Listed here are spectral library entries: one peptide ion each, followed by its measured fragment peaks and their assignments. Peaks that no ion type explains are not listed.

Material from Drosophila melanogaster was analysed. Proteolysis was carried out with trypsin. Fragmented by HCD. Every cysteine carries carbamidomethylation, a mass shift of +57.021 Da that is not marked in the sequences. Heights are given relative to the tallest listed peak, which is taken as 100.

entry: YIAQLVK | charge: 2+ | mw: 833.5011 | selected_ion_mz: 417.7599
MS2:
101.072 (2)[imm Q]  129.103 (15)[y1-H2O+]  130.087 (7)[y1-NH3+]  136.076 (100)[imm Y]  147.113 (12)[y1+]
228.172 (2)[y2-H2O+]  246.182 (11)[y2+]  249.161 (60)[a2+]  277.156 (6)[b2+]  313.188 (35)[int. IAQ]
341.220 (2)[int. QLV]  359.266 (10)[y3+]  412.257 (5)[int. AQLV]  426.273 (4)[int. IAQL]  469.315 (2)[y4-H2O+]
470.297 (3)[y4-NH3+]  487.326 (3)[y4+]  541.338 (1)[y5-NH3+]  558.364 (64)[y5+]  671.448 (18)[y6+]
//
Assignment confidence: 0.99

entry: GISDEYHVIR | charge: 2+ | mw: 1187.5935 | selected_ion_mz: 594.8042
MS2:
102.056 (3)[imm E]  110.072 (10)[imm H]  112.088 (4)[imm R-NH3]  136.076 (23)[imm Y]  143.119 (100)[a2+]
158.093 (9)[y1-NH3+]  171.113 (28)[b2+]  175.120 (58)[y1+]  185.165 (6)[int. VI-CO]  203.068 (8)[int. SD]
213.161 (3)[int. VI]  240.135 (5)[b3-H2O+]  258.145 (4)[b3+]  271.178 (18)[y2-NH3+]  288.204 (16)[y2+]
293.114 (7)[int. EY]  332.110 (8)[int. SDE]  387.273 (17)[y3+]  509.753 (13)[y8++]  524.333 (28)[y4+]
687.396 (28)[y5+]  798.424 (4)[y6-H2O+]  802.343 (3)[b7+]  816.440 (21)[y6+]  931.466 (21)[y7+]
1000.494 (5)[y8-H2O+]  1001.478 (4)[y8-NH3+]  1018.498 (81)[y8+]
//
Assignment confidence: 0.99

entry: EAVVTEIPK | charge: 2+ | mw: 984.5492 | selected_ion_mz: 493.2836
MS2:
102.056 (7)[a1+]  129.103 (39)[y1-H2O+]  130.087 (10)[y1-NH3+]  147.113 (22)[y1+]  173.093 (20)[a2+]
183.077 (14)[b2-H2O+]  201.088 (29)[b2+]  226.156 (12)[y2-H2O+]  227.140 (8)[y2-NH3+]  244.167 (100)[y2+]
282.145 (10)[b3-H2O+]  300.156 (8)[b3+]  312.156 (14)[int. VTE-H2O]  330.167 (10)[int. VTE]  357.252 (13)[y3+]
381.214 (6)[b4-H2O+]  429.235 (6)[int. VVTE]  443.251 (7)[int. VTEI]  486.293 (6)[y4+]  587.342 (54)[y5+]
686.410 (42)[y6+]  785.482 (12)[y7+]
//
Assignment confidence: 0.99

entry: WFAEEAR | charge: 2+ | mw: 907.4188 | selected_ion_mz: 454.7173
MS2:
102.056 (12)[imm E]  112.088 (3)[imm R-NH3]  120.081 (24)[imm F]  158.092 (6)[y1-NH3+]  159.092 (56)[imm W]
175.120 (22)[y1+]  229.131 (3)[y2-NH3+]  244.113 (9)[y4-NH3++]  246.157 (34)[y2+]  306.161 (26)[a2+]
330.131 (3)[int. AEE]  334.156 (5)[b2+]  375.200 (17)[y3+]  486.234 (6)[y4-H2O+]  504.243 (23)[y4+]
558.257 (3)[y5-NH3+]  575.281 (100)[y5+]  722.350 (70)[y6+]
//
Assignment confidence: 0.99